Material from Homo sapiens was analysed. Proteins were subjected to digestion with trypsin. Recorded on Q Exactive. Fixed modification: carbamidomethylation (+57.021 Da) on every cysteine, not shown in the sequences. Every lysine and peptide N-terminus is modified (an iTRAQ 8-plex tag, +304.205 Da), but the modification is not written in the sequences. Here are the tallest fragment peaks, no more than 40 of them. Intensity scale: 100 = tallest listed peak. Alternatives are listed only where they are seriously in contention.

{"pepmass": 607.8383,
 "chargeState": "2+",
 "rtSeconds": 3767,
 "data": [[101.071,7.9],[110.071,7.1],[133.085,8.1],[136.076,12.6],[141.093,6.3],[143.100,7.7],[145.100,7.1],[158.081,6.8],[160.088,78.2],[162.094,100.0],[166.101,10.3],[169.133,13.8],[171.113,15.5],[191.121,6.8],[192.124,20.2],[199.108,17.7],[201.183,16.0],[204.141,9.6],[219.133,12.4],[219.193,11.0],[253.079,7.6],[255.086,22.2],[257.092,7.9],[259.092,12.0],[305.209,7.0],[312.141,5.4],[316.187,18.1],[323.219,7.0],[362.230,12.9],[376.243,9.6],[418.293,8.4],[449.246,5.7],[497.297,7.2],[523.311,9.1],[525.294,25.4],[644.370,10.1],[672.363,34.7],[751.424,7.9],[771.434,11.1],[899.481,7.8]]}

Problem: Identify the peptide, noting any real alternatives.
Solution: GYFVQPTV
Reliability: confident, 98%
Close rivals: none close

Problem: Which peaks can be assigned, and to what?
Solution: [(219.133, "y2"), (316.187, "y3"), (362.230, "b1"), (525.294, "b2"), (672.363, "b3"), (771.434, "b4"), (899.481, "b5"), (497.297, "a2"), (644.370, "a3"), (101.071, "immonium Q"), (136.076, "immonium Y"), (305.209, "cleaved tag")]

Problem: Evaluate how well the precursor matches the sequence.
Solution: The computed m/z is 607.8398; the error is therefore -2.4 ppm.

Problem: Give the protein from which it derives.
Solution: Aldehyde dehydrogenase 1A1 (ALDH1A1, P00352), residues 379 to 386.

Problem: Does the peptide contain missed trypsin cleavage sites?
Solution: Zero.

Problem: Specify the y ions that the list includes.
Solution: y2 and y3.